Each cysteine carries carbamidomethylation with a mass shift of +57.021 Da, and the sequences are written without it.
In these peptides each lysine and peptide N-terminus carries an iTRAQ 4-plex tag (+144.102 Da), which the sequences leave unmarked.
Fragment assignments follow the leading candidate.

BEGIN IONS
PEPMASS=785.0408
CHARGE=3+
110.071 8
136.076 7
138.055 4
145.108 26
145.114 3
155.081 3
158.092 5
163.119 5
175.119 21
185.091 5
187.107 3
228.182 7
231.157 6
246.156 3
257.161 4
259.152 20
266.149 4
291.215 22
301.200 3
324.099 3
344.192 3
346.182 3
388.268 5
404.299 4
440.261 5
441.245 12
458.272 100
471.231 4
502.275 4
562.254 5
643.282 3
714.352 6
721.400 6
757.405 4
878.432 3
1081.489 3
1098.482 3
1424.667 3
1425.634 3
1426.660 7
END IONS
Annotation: 175.119 (y1+); 458.272 (y4+); 1098.482 (y9+); 259.152 (b1+); 471.231 (b3+); 643.282 (b5+); 158.092 (y1-NH3+); 257.161 (y2-NH3+); 344.192 (y3-NH3+); 440.261 (y4-H2O+); 441.245 (y4-NH3+); 1081.489 (b17-NH3++); 231.157 (a1+); 155.081 (GP internal); 185.091 (PS internal); 187.107 (SV internal); 324.099 (CY internal); 502.275 (GDKG internal); 714.352 (PDGDKG internal); 136.076 (imm Y); 145.108 (whole tag)
Best match: NPDGDKGPWCYTTDPSVR, probability 90%
Mods: only the fixed ones
Elemental formula: C96[13C]6H153N27[15N]2O33S
Monoisotopic mass: 2352.1048 Da
Error: -1.8 ppm
From protein: Plasminogen (Plg, P20918)
Protein positions: 428-445
Species: Mus musculus

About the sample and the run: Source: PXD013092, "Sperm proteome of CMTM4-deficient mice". The material is from Mus musculus. Recorded for this sample: material: sperm; itraq mix: Cmtm4 knockout and wild type. Enzymatic digestion was performed using trypsin. The data come from Q Exactive.